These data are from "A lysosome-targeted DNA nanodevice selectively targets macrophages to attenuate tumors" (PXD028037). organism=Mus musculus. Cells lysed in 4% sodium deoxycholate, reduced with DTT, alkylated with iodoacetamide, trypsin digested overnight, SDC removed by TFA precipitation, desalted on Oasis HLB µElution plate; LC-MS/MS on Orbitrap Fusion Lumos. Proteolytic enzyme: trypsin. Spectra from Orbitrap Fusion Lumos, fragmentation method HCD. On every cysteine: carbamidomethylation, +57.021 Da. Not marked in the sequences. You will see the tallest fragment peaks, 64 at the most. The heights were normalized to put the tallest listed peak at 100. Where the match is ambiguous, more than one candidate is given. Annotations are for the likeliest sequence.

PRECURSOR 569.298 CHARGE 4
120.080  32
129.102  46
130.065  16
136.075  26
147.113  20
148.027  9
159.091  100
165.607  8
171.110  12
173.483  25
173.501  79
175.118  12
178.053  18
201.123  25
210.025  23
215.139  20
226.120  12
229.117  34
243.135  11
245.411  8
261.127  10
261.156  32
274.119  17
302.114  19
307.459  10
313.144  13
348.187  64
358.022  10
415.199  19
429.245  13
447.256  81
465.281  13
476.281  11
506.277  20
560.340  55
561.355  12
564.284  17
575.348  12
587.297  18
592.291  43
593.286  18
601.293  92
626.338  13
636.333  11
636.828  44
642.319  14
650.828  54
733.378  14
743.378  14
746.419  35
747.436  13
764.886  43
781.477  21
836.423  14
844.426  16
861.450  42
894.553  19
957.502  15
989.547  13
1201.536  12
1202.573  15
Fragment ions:
y1 +K: 147.11
y2 +N: 261.16
y3 +S: 348.19
y4 +V: 447.26
y5 +L: 560.34
y6 +W: 746.42
y7 +D: 861.45
b5: 626.34
b11^2+: 601.29
b12^2+ +V: 650.83
b14^2+ +ID: 764.89
y1-H2O: 129.10
y4-H2O: 429.25
y7-NH3: 844.43
y8-NH3: 957.50
b11-H2O^2+: 592.29
b12-NH3^2+: 642.32
int(ID-CO): 201.12
int(LT): 215.14
int(ID): 229.12
int(DW-CO): 274.12
int(DW): 302.11
int(IDW): 415.20
imm. F: 120.08
imm. W: 159.09
Peptide: KVFNHCLTGSGVIDWLVSNK, 0.99
Modified residues: only the fixed ones
Matched intensity: 61%
Bond coverage: 10 of 19
Observed mass: 2273.163 Da